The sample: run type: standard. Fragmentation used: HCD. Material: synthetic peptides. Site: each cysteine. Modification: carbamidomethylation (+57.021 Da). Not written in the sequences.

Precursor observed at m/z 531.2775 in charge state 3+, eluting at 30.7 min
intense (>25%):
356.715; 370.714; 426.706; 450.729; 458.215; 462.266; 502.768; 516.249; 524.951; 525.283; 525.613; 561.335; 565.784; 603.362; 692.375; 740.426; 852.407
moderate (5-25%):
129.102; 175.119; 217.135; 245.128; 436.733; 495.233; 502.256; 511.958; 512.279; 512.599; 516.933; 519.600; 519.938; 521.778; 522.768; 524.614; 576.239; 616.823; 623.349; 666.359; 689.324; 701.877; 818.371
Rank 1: YRGLLHCMVTSVR
How sure: 99%
Could also be: n/a
Mods: only the fixed ones
Precursor mass error: -1.0 ppm
Intensity explained: 43%
Observed mass: 1590.811 Da
Assigned peaks: 175.12 y1, 370.71 b6(2+), 426.71 y7(2+), 450.73 b7(2+), 462.27 y4, 495.23 y8(2+), 516.25 b8(2+), 561.34 y5, 565.78 b9(2+), 603.36 b5, 692.38 y6, 740.43 b6, 852.41 y7